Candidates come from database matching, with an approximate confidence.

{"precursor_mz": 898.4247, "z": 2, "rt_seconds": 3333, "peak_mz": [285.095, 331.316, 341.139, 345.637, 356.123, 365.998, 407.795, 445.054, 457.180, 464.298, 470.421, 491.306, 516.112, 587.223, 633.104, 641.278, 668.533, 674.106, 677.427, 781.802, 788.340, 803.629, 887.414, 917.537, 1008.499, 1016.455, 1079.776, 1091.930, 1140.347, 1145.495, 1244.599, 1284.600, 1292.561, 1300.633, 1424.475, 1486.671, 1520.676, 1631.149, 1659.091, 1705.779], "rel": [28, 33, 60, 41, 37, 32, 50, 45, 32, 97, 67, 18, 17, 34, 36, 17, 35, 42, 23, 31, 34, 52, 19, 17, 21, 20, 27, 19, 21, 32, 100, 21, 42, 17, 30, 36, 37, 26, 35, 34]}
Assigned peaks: {"641.28": "y5", "788.34": "y6 +F", "887.41": "y7 +V", "1016.46": "y8 +E", "1145.50": "y9 +E", "1292.56": "y10 +F", "1520.68": "y12 +DI", "1008.50": "b8", "1284.60": "b10 +FQ[Deamidated]", "1486.67": "b12 +SD"}
Peptide matches:
* FKDIFEEVFQ[Deamidated]SDYK | confident
Mods: deamidation on Q10
Elemental formula: C85H118N16O27
Calculated mass: 1794.8352 Da
Bonds covered: 9 of 13
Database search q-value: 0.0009
Measured neutral mass: 1794.835 Da

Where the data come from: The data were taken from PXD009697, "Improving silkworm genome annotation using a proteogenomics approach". Taxon: Bombyx mori. Proteolytic enzyme: trypsin. The spectra were recorded on LTQ Orbitrap.